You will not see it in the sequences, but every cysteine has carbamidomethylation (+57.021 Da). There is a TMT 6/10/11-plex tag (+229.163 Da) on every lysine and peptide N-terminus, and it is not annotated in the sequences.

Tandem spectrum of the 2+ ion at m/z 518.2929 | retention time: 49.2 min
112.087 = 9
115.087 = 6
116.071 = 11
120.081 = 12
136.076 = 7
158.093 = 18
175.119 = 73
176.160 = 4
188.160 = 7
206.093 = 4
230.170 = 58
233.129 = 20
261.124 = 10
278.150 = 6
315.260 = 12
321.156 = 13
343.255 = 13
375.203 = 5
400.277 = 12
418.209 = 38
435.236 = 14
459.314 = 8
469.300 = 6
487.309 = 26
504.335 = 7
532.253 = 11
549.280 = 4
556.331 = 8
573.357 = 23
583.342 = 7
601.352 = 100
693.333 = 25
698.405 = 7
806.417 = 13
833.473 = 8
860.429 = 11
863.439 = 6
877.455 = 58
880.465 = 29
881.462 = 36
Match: LGSNPYR - firm
Share of listed intensity explained: 69%
Cleavages seen: 6 of 6
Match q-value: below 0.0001
Protein: Elongation factor G, mitochondrial (mEFG1, Q9VM33)
Order taken from the database: none
Peak identities:
- b4, 601.352
- y1, 175.119
- intact tag, 230.170
- y3-NH3, 418.209
- b3, 487.309
- y6, 693.333
- a4, 573.357
- internal PY-CO, 233.129
- y1-NH3, 158.093
- y3, 435.236
- b1, 343.255
- y2-NH3, 321.156
- a1, 315.260
- b2, 400.277
- y4-NH3, 532.253
- internal PY, 261.124
- R-NH3 immonium, 112.087
- a3, 459.314
- b4-H2O, 583.342
- b5, 698.405
- Y immonium, 136.076
- b3-H2O, 469.300
- y4, 549.280

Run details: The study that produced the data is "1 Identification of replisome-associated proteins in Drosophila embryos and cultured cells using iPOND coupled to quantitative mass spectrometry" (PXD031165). The sample was prepared from Drosophila melanogaster. Sample conditions: extract: iPOND streptavidin pull-down of EdU-labelled nascent chromatin; multiplexed conditions: EdU pulse and thymidine chase replicates. The proteins had been digested by trypsin. The data were collected using HCD fragmentation.